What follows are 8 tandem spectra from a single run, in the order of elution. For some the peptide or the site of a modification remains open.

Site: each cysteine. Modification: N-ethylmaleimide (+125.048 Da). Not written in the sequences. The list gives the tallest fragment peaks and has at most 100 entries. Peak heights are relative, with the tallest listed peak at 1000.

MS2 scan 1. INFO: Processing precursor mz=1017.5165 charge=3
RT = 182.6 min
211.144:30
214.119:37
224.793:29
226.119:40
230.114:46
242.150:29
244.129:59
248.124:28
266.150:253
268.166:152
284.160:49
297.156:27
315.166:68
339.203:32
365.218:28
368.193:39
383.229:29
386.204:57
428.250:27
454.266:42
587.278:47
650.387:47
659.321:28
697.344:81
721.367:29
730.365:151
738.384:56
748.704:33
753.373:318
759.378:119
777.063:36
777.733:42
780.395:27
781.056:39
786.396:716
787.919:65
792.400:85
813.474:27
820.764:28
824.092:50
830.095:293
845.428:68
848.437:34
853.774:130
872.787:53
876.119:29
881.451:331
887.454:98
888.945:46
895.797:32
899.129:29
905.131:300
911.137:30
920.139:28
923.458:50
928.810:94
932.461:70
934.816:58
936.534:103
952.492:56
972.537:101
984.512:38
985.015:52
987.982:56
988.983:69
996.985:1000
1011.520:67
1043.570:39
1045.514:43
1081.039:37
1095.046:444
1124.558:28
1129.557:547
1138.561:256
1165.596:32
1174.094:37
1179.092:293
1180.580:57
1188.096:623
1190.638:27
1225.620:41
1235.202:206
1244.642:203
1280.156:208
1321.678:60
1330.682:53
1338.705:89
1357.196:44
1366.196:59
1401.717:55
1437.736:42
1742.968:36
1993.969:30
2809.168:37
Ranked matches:
- LRAEEEQQQLIHVDSSEPVSVLATAAAAS selected as M+1, probability 0.99
Molecular formula: C129H213N37O48
Share of listed intensity explained: 51%
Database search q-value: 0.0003
Peak identities: b17(2+) = 996.985; b21(2+) = 1188.096; b20-H2O(2+) = 1129.557; b19(2+) = 1095.046; b21-H2O(2+) = 1179.092; b20(2+) = 1138.561; int PVS-H2O = 266.150; b23(2+) = 1280.156; b22(2+) = 1244.642; b11 = 1338.705; b16(2+) = 932.461; b14(2+) = 845.428; int ATAA = 315.166; precursor-NH3(3+) = 1011.520; b13(2+) = 787.919; b11-NH3 = 1321.678; b25(2+) = 1366.196; int ATA = 244.129; b12(2+) = 738.384; b17-H2O(2+) = 987.982; b26(2+) = 1401.717; b24(2+) = 1330.682; b16-H2O(2+) = 923.458; int PVS = 284.160; b15(2+) = 888.945; y3-H2O = 230.114; b25-H2O(2+) = 1357.196; b18(2+) = 1045.514; b10 = 1225.620; int ATA-H2O = 226.119; int AAA = 214.119; int QL = 242.150; int PVSV = 383.229; y3 = 248.124

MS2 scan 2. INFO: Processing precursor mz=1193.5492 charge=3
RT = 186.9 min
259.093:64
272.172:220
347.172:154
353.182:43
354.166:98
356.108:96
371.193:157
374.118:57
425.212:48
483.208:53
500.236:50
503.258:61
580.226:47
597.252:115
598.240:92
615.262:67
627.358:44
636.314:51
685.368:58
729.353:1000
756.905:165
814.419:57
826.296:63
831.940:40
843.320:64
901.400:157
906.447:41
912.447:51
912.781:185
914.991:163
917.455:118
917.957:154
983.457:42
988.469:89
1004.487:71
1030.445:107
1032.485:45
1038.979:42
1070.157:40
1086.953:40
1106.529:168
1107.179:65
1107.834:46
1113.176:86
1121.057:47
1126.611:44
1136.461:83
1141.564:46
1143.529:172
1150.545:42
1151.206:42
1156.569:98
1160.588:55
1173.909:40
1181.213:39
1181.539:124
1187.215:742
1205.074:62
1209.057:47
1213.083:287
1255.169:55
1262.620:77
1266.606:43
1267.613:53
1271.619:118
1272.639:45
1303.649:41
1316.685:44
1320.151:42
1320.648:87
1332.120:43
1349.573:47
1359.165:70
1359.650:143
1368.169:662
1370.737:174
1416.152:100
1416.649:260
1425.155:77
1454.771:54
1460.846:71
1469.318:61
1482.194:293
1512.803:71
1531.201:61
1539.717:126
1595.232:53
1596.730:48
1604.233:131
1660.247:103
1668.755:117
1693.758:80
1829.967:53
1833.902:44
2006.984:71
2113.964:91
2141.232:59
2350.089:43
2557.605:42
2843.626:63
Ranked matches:
- QLEEDCPNVNVNCLEDKIKLEGDPENVDR selected as M+1, probability 0.99
Molecular formula: C149H237N41O57S2
Share of listed intensity explained: 64%
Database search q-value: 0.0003
Peak identities: y6 = 729.353; precursor-H2O(3+) = 1187.215; y23(2+) = 1368.169; y24(2+) = 1482.194; y20(2+) = 1213.083; b23-NH3(2+) = 1416.649; y10 = 1143.529; y18(2+) = 1106.529; y13(2+) = 756.905; y8 = 901.400; b3 = 371.193; y23-NH3(2+) = 1359.650; y26(2+) = 1604.233; y25(2+) = 1539.717; y11 = 1271.619; y27(2+) = 1668.755; b5-H2O = 597.252; y9 = 1030.445; y27-NH3(2+) = 1660.247; b23-H2O(2+) = 1416.152; b3-NH3 = 354.166; int EED-H2O = 356.108; b5-NH3 = 598.240; b9-NH3 = 1136.461; b28-NH3(2+) = 1693.758; b23(2+) = 1425.155; y21(2+) = 1262.620; y13 = 1512.803; y23-H2O(2+) = 1359.165; b5 = 615.262; b6 = 843.320; int EE = 259.093; b6-NH3 = 826.296; y4 = 503.258; y25-NH3(2+) = 1531.201; y14(2+) = 814.419; int EED = 374.118; b26(2+) = 1595.232; b4-NH3 = 483.208; y11(2+) = 636.314; b4 = 500.236; int PNVN = 425.212; b11-NH3 = 1349.573; b19-H2O(2+) = 1209.057; b3-H2O = 353.182

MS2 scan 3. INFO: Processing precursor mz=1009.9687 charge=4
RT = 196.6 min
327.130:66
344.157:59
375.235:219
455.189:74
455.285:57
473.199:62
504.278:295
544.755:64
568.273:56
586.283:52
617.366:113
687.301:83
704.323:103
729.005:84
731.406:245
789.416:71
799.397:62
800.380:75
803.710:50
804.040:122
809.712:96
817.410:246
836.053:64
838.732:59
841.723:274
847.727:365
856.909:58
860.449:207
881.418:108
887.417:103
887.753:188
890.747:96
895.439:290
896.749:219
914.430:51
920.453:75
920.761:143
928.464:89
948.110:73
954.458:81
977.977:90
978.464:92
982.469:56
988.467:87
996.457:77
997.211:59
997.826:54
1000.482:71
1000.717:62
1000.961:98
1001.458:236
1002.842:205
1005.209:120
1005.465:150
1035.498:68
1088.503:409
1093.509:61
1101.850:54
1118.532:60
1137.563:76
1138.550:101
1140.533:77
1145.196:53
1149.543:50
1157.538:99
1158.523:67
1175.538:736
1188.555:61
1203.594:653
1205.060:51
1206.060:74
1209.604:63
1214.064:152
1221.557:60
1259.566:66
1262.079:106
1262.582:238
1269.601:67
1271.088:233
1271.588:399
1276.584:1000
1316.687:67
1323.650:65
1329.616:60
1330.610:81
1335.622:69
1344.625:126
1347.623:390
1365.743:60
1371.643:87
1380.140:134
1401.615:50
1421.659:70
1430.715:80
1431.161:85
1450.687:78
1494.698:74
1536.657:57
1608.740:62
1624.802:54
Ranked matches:
- ETNQLESVHHPFTLPHSDDLENFATSCENLESIR selected as M+2, probability 0.99
Molecular formula: C173H260N48O62S
Share of listed intensity explained: 58%
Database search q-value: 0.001
Peak identities: y10 = 1276.584; b10 = 1175.538; y8 = 1088.503; b22(2+) iso1 = 1271.588; y11 = 1347.623; b22(3+) = 847.727; y4 = 504.278; b14(2+) = 817.410; y6 = 731.406; b22-NH3(2+) = 1262.582; b22(2+) = 1271.088; y3 = 375.235; b23(3+) = 896.749; y7 = 860.449; b21(2+) = 1214.064; precursor-NH3(4+) iso1 = 1005.465; b24(2+) = 1380.140; b23(2+) = 1344.625; precursor-NH3(4+) = 1005.209; y5 = 617.366; b22-H2O(2+) = 1262.079; b10-H2O = 1157.538; b21(3+) = 809.712; b17(2+) = 977.977; b19(3+) = 729.005; y11-H2O iso1 = 1330.610; b20-H2O(2+) = 1140.533; y12 = 1494.698; b4-H2O = 455.189; b25-H2O(2+) = 1421.659; b23-H2O(2+) = 1335.622; b18(2+) = 1035.498; b10-NH3 = 1158.523; y10-NH3 = 1259.566; b3-H2O = 327.130; y8(2+) = 544.755; b4 = 473.199; y13 = 1608.740; y11-H2O = 1329.616; int TNQ = 344.157; b5-H2O = 568.273; b5 = 586.283; b21-H2O(2+) = 1205.060; b20(2+) = 1149.543

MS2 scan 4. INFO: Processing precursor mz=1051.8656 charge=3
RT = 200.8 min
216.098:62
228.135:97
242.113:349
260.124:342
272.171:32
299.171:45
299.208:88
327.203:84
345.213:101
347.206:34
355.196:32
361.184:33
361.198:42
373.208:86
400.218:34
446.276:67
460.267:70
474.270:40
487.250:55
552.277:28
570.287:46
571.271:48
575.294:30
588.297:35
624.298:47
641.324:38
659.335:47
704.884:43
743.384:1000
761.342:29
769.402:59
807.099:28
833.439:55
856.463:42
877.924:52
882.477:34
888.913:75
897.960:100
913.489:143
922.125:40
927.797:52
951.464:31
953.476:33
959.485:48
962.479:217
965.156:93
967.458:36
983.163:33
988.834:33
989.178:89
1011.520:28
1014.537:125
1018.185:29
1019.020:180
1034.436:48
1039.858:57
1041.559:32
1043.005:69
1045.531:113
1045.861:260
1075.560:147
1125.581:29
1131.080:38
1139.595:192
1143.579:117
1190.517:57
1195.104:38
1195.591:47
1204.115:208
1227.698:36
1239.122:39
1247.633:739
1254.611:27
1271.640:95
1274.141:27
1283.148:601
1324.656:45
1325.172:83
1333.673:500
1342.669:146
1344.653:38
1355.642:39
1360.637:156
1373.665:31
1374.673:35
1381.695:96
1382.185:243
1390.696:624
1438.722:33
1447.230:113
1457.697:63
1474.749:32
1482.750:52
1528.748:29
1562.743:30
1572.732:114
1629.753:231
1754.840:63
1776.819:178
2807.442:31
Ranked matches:
- TSALNTASEQLIEEQERLQELSHEIQR selected as M+1, probability 0.99
Molecular formula: C131H218N40O50
Share of listed intensity explained: 58%
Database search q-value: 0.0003
Peak identities: y20(2+) = 1247.633; y23(2+) = 1390.696; y21(2+) = 1283.148; y22(2+) = 1333.673; b3-H2O = 242.113; b3 = 260.124; precursor-NH3(3+) = 1045.861; y23-NH3(2+) = 1382.185; y15(2+) = 962.479; y19(2+) = 1204.115; y16(2+) = 1019.020; y17(2+) = 1075.560; y24(2+) = 1447.230; precursor-H2O(3+) = 1045.531; a4 = 345.213; y14(2+) = 897.960; int LN = 228.135; y23-H2O(2+) = 1381.695; y24(3+) = 965.156; b4 = 373.208; int NT = 216.098; y6 = 769.402; y13(2+) = 833.439; b5 = 487.250; y25(2+) = 1482.750; b6-NH3 = 571.271; b7 = 659.335; y19-NH3(2+) = 1195.591; y9(2+) = 570.287; y22-H2O(2+) = 1324.656; int ALN = 299.171; y11(2+) = 704.884; y20-NH3(2+) = 1239.122; y19-H2O(2+) = 1195.104; y18-NH3(2+) = 1131.080; b7-H2O = 641.324; b6 = 588.297; y7 = 882.477; int ALNT = 400.218; y25(3+) = 988.834; y24-NH3(2+) = 1438.722; y15-H2O(2+) = 953.476; b4-H2O = 355.196; y8 = 1011.520; y21-H2O(2+) = 1274.141

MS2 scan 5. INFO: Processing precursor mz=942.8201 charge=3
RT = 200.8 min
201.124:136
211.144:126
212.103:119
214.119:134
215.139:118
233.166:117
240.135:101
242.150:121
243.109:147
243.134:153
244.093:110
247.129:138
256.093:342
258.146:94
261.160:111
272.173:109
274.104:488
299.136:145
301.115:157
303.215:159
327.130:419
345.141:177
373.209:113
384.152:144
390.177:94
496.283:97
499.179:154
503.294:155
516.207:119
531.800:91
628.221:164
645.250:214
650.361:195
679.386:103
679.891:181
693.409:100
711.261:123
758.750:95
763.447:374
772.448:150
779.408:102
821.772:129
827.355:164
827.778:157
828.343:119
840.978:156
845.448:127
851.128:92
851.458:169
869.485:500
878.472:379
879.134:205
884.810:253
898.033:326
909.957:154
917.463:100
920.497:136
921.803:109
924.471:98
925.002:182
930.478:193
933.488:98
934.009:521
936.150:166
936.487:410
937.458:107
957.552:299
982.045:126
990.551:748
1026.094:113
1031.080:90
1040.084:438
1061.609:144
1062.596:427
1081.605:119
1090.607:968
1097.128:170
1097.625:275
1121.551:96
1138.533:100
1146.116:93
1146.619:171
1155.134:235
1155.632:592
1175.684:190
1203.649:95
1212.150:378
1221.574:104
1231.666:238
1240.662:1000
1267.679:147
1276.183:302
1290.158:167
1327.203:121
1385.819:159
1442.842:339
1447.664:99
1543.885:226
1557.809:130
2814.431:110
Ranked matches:
- GDTAGNETVLEGHTGPILALDLFAERK selected as M+2, probability 0.99
Molecular formula: C123H198N34O42
Share of listed intensity explained: 73%
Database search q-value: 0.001
Peak identities: y23(2+) = 1240.662; y20(2+) = 1090.607; y18(2+) = 990.551; y21(2+) iso1 = 1155.632; y17(2+) = 934.009; y16(2+) = 869.485; b3 = 274.104; y19(2+) = 1040.084; y9 = 1062.596; b4-H2O = 327.130; precursor-NH3(3+) = 936.487; y7 = 878.472; y22(2+) = 1212.150; y6 = 763.447; b3-H2O = 256.093; y13 = 1442.842; y24(2+) = 1276.183; y25(3+) = 884.810; y23-H2O(2+) = 1231.666; y21(2+) = 1155.134; y14 = 1543.885; b7 = 645.250; y5 = 650.361; y10 = 1175.684; y17-H2O(2+) = 925.002; b4 = 345.141; y21-NH3(2+) = 1146.619; y24(3+) iso1 = 851.458; precursor-H2O(3+) = 936.150; b9-H2O = 827.355; b7-NH3 = 628.221; y12 = 1385.819; y2 = 303.215; int GNE = 301.115; y15(2+) = 840.978; y4 = 503.294; b6-NH3 = 499.179; int LE = 243.134; y14(2+) = 772.448; int AGN = 243.109; y24-NH3(2+) = 1267.679; b5-H2O = 384.152; int TV = 201.124; int PI = 211.144; y18-NH3(2+) = 982.045; b6 = 516.207; b9-NH3 = 828.343; y20-H2O(2+) = 1081.605; int LE-CO = 215.139; int LF-CO = 233.166; int LF = 261.160; int NE = 244.093; y12(2+) = 693.409; y8(2+) = 496.283; y22-NH3(2+) = 1203.649; y21-H2O(2+) = 1146.116; y24(3+) = 851.128; y9(2+) = 531.800; y19-H2O(2+) = 1031.080

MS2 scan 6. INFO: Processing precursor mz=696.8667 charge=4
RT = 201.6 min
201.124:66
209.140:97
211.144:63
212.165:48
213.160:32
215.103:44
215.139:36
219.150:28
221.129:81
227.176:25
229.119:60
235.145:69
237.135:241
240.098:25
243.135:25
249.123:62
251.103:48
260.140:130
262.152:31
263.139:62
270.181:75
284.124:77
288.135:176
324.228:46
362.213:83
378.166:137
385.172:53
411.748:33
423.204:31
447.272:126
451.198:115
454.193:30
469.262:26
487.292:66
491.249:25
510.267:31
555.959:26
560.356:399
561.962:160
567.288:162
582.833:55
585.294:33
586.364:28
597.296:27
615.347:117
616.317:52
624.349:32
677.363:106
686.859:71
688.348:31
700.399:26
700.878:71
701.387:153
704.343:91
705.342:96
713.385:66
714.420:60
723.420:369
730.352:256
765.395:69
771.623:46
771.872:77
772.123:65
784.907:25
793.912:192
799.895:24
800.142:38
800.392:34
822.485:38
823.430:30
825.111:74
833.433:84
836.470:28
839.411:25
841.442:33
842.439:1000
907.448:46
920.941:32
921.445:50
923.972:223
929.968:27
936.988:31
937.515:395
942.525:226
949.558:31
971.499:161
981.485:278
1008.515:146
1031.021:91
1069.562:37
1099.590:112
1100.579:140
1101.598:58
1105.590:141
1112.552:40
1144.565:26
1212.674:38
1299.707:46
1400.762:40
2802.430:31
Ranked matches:
- HVPIIYVDYPGETSLKQIYGTFSR selected as M+1, probability 0.99
Molecular formula: C130H195N31O37
Share of listed intensity explained: 67%
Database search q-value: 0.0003
Peak identities: y15(2+) = 842.439; b5 = 560.356; b8 = 937.515; b6 = 723.420; y17(2+) = 981.485; y6 = 730.352; b2 = 237.135; y16(2+) = 923.972; y14(2+) = 793.912; y5 = 567.288; y8 = 971.499; y15(3+) = 561.962; int PIIYVD = 701.387; b9 = 1100.579; int YVD = 378.166; b4 = 447.272; y9 = 1099.590; a2 = 209.140; y18(2+) = 1031.021; y15-H2O(2+) = 833.433; b6(2+) = 362.213; int TF-CO = 221.129; int PGE = 284.124; y12(2+) = 700.878; int YV-CO = 235.145; y13(2+) = 765.395; int SL = 201.124; int PIIY = 487.292; int PI = 211.144; int TF = 249.123; int YV = 263.139; int PGET = 385.172; y16(3+) = 616.317; y11 = 1299.707; int PII = 324.228; int VD = 215.103; y19(2+) = 1112.552; y12 = 1400.762; b7 = 822.485; y10 = 1212.674; b22(3+) = 841.442; b7(2+) = 411.748; y2 = 262.152; y4 = 510.267; int PIIYV = 586.364; b8(2+) = 469.262; y14-H2O(2+) = 784.907; int IYVD = 491.249; int II = 227.176

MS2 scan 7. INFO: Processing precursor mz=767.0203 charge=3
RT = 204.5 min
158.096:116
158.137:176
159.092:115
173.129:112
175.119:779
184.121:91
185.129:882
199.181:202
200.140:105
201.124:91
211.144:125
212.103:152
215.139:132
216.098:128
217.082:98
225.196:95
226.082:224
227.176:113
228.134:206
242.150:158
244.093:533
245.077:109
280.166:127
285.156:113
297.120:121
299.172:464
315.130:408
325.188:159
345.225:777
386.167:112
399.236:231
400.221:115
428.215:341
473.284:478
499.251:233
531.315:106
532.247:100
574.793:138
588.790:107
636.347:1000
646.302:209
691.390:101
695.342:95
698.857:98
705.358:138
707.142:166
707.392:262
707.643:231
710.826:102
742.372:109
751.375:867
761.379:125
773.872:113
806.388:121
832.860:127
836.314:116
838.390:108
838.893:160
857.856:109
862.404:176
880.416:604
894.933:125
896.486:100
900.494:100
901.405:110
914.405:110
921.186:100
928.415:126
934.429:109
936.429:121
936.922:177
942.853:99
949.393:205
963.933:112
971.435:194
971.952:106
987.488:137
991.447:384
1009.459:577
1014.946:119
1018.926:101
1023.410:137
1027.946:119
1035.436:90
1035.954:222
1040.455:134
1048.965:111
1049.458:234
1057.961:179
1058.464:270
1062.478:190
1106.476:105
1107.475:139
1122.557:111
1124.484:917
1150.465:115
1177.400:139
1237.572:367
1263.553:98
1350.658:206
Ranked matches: no reliable match

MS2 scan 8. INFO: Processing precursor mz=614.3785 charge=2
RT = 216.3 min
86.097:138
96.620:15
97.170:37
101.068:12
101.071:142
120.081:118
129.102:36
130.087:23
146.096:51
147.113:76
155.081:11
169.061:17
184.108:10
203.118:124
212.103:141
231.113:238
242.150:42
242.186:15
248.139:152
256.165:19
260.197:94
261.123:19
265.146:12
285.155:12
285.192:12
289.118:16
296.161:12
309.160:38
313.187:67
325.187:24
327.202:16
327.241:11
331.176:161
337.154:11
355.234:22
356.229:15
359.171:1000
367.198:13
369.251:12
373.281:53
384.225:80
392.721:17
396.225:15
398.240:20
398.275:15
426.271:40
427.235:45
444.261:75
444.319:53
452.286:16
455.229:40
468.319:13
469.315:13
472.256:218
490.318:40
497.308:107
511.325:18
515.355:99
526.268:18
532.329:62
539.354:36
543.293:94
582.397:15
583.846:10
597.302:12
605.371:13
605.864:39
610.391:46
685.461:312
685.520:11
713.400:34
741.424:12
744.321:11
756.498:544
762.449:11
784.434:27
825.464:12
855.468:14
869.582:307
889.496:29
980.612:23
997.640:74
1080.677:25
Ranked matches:
- [+26.0157]-FGQLAAVAAILK, probability 0.50
Peak identities: b3 = 359.171; y8 = 756.498; y7 = 685.461; y9 = 869.582; b2 = 231.113; b4 = 472.256; a3 = 331.176; imm(Q) = 101.071; imm(L/I) = 86.097; a2 = 203.118; imm(F) = 120.081; y5 = 515.355; b5 = 543.293; y2 = 260.197; int QLAA = 384.225; y1 = 147.113; a4 = 444.261; y10 = 997.640; int QLA = 313.187; y4 = 444.319; y3 = 373.281; a1 = 146.096; int QL = 242.150; b4-NH3 = 455.229; precursor-NH3(2+) = 605.864; y1-H2O = 129.102; b7 = 713.400; b8 = 784.434; y1-NH3 = 130.087; y10-NH3 = 980.612; int LAAV = 355.234; int LAA = 256.165; b5-NH3 = 526.268; y2-H2O = 242.186; b9 = 855.468; precursor-H2O(2+) = 605.371; int AAIL = 369.251; b6-NH3 = 597.302

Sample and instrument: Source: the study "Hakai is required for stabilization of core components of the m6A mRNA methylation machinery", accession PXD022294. Taxon: Drosophila melanogaster. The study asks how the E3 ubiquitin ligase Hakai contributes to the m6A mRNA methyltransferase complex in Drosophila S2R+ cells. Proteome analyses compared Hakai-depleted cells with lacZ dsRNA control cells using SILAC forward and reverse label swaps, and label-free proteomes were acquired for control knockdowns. Experimental condition: strain: S2R+; material: cells; genotype: control knockdown (lacZ dsRNA). Proteins were proteolysed with trypsin. Acquired on Q Exactive Plus with HCD.